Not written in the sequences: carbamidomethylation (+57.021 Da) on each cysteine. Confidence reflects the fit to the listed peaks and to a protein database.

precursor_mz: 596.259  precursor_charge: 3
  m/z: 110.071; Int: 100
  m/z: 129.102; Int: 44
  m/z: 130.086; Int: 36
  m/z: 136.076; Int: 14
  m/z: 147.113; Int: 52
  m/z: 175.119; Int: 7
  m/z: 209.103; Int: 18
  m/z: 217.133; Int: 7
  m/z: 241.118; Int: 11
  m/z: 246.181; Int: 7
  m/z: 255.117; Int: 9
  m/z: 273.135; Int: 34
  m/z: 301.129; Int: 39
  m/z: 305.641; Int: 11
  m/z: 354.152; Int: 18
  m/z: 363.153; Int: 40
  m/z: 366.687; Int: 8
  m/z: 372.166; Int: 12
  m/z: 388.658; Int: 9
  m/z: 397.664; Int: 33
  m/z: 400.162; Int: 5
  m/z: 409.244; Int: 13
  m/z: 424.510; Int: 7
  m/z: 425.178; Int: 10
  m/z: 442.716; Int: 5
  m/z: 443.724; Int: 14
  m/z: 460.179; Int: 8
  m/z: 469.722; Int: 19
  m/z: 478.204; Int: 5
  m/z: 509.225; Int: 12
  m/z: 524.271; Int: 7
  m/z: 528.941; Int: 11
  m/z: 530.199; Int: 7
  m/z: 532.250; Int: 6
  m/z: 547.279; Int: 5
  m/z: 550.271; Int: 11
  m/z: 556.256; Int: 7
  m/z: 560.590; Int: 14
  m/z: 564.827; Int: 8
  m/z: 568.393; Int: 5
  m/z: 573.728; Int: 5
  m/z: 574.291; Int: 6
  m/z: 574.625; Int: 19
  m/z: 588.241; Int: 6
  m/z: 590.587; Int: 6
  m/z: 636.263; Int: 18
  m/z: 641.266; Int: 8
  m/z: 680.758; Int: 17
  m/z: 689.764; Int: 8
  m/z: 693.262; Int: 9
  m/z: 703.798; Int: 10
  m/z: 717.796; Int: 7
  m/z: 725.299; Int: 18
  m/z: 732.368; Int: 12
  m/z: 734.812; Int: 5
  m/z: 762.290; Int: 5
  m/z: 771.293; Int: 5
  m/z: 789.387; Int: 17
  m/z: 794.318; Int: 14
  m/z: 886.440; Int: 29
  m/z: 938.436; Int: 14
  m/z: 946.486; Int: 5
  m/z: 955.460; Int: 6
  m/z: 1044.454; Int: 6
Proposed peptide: HYAHTDCP(+15.99)GHADYVK
Confidence: 65%
Identified fragments:
110.071	imm(H)
129.102	y1-H2O
130.086	y1-NH3
136.076	imm(Y)
147.113	y1
209.103	AH internal
246.181	y2
255.117	b4^2
273.135	a2
301.129	b2
305.641	b5^2
354.152	b3-H2O
363.153	b6^2
366.687	y6^2
372.166	b3
409.244	y3
425.178	AHTD internal
442.716	y8-H2O^2
509.225	b4
524.271	y4
590.587	prec-NH3^3
680.758	b12-H2O^2
689.764	b12^2
725.299	b6
732.368	y6
734.812	y13-H2O^2
762.290	b13-H2O^2
771.293	b13^2
789.387	y7
1044.454	y9-H2O

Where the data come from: Derived from Homo sapiens. Sample conditions: material: right atrium biopsy; clinical group: mitral valve regurgitation; fraction: 7. Proteolytic enzyme: trypsin. Acquired on Q Exactive with HCD.